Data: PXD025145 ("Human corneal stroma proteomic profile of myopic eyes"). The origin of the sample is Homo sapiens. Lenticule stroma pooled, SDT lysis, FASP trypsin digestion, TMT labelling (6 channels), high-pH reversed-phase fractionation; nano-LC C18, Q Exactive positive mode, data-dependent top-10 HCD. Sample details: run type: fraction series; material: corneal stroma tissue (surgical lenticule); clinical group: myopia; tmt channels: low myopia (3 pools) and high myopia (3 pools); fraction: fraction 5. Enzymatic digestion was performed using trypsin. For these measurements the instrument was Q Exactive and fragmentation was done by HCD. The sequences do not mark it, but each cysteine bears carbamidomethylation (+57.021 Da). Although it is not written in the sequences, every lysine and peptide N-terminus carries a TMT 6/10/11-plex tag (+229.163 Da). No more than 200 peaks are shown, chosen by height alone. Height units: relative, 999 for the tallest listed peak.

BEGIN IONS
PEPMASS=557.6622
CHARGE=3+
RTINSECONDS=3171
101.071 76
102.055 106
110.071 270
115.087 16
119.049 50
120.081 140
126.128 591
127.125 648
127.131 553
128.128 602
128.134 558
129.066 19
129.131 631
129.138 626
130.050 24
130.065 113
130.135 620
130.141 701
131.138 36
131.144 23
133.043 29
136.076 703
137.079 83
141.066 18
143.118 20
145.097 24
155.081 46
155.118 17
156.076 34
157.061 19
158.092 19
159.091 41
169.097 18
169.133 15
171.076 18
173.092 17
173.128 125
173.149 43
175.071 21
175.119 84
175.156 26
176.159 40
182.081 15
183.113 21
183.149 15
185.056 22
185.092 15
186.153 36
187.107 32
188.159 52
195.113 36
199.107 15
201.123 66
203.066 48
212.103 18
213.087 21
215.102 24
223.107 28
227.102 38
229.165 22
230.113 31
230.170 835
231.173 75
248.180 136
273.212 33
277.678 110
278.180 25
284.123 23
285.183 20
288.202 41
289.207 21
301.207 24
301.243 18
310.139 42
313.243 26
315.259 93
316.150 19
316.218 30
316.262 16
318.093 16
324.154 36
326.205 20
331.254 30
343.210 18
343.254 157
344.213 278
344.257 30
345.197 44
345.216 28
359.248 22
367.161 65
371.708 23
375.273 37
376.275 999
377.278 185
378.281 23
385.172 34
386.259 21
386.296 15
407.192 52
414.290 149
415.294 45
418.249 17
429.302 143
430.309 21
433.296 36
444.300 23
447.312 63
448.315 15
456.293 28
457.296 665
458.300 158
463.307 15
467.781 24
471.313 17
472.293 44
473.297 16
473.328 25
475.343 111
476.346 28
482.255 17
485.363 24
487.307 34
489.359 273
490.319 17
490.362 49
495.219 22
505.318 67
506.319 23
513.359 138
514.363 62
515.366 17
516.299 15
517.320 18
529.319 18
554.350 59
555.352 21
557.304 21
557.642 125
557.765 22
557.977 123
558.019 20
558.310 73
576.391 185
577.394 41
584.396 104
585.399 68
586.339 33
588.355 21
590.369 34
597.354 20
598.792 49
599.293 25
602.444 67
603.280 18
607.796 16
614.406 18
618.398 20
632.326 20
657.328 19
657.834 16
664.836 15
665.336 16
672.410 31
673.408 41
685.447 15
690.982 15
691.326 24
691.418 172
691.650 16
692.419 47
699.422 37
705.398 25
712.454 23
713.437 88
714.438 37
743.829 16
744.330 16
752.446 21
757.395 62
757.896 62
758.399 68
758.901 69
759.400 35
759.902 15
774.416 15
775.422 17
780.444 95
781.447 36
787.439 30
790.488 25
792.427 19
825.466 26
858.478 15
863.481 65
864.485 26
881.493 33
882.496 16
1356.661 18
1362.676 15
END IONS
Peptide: NLPPETVDSLK
Confidence: confident, 99%
Modifications: only the fixed ones
Chemical formula: C69[13C]8H129N15[15N]2O23
Explained intensity: 60%
Bond coverage: 9 of 10
Protein: Apolipoprotein D (APOD, P05090)
Observed mass: 1669.965 Da
Peptide ends: one end was not made by the enzyme
Residues whose order the peaks leave open: P4-E5
What each peak is: 376.275 y1, 489.359 y2, 576.391 y3, 691.418 y4, 790.488 y5, 344.213 b1, 457.296 b2, 554.350 b3, 780.444 b5, 881.493 b6, 359.248 y1-NH3, 673.408 y4-H2O, 863.481 b6-H2O, 316.218 a1, 429.302 a2, 752.446 a5, 316.150 int(TVD), 324.154 int(PPE), 102.055 Imm-E, 230.170 cleaved tag, 126.128 tag reporter, 127.125 tag reporter, 127.131 tag reporter, 128.128 tag reporter, 128.134 tag reporter, 129.131 tag reporter, 129.138 tag reporter, 130.135 tag reporter, 130.141 tag reporter, 131.138 tag reporter, 131.144 tag reporter, 231.173 cleaved tag isotope, 345.216 b1 isotope, 377.278 y1 isotope, 378.281 y1 2nd isotope, 458.300 b2 isotope, 490.362 y2 isotope, 555.352 b3 isotope, 577.394 y3 isotope, 692.419 y4 isotope, 781.447 b5 isotope, 864.485 b6-H2O isotope, 882.496 b6 isotope